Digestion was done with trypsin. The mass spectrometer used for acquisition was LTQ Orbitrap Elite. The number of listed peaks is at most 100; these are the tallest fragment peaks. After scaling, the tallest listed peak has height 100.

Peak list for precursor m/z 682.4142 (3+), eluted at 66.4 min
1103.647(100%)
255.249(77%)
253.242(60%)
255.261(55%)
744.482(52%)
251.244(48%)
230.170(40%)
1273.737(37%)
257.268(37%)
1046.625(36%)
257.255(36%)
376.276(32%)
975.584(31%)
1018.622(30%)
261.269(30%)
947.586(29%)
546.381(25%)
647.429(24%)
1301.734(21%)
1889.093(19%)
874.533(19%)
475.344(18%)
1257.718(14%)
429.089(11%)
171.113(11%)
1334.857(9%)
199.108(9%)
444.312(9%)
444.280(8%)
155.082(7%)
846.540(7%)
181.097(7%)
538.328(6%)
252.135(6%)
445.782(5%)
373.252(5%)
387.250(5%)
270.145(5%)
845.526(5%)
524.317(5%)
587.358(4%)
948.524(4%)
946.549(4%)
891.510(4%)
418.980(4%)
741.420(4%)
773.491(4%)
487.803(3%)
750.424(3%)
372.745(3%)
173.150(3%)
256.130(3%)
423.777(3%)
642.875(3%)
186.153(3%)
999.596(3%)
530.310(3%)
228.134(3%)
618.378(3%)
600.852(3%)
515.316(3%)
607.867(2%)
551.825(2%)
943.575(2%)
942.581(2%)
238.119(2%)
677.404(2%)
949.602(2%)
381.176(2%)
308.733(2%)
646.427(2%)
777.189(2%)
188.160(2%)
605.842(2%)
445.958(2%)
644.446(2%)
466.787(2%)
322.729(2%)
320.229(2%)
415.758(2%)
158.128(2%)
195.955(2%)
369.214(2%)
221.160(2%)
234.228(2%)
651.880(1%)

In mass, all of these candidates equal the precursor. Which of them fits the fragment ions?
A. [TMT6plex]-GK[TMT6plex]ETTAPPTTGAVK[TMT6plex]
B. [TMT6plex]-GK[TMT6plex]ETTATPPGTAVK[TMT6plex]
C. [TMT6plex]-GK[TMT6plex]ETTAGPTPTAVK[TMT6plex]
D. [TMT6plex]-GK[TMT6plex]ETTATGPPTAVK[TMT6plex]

Option: C; peptide: [TMT6plex]-GK[TMT6plex]ETTAGPTPTAVK[TMT6plex].

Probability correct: 99%
Marked peaks: intact tag = 230.17, GPT-H2O internal = 238.12, PTA-H2O internal = 252.14, GPT internal = 256.13, PTA internal = 270.15, b2^2 = 322.73, PTAV internal = 369.21, y5^2 = 372.75, y1 = 376.28, b3^2 = 387.25, y2 = 475.34, y3 = 546.38, b8^2 = 600.85, b2 = 644.45, y4 = 647.43, b11-H2O^2 = 741.42, y5 = 744.48, b11^2 = 750.42, b3 = 773.49, y6 = 845.53, a4 = 846.54, b4 = 874.53, y7 = 942.58, a5 = 947.59, b5 = 975.58, y8 = 999.60, a6 = 1018.62, b6 = 1046.63, b7 = 1103.65, b9 = 1301.73